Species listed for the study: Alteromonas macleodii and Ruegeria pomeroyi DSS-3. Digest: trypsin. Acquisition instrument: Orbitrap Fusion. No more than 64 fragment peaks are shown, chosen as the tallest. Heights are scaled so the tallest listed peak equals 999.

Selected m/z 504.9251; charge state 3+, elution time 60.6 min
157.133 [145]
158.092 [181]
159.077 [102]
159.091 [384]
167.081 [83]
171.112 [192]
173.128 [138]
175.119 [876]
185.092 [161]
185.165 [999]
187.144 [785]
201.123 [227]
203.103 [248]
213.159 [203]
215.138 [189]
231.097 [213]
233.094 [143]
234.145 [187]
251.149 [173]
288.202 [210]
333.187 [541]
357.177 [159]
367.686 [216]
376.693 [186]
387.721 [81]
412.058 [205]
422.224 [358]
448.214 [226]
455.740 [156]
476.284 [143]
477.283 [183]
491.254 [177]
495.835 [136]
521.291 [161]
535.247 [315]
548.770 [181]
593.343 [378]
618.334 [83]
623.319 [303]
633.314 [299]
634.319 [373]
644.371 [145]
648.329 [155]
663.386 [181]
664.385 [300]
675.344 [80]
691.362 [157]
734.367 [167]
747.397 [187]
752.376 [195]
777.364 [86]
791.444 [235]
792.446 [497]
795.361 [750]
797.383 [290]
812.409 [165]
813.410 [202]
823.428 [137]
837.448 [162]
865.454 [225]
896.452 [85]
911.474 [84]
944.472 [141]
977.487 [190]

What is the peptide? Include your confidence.
LVDAHTVELSDGTR (prob. 99%)

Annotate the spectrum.
185.17 a2; 175.12 y1; 333.19 y3; 535.25 y5; 448.21 y4; 213.16 b2; 977.49 y9; 548.77 y10-H2O(2+); 158.09 y1-NH3; 648.33 y6; 777.36 y7

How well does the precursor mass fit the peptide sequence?
Theoretical m/z = 504.9266, thus error = -3.0 ppm.

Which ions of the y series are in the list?
y1, y3, y4, y5, y6, y7 and y9.

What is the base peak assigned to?
m/z 185.165 is assigned as a2, that is, the first 2 residues (LV), charge 1+, minus CO.

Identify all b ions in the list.
b2.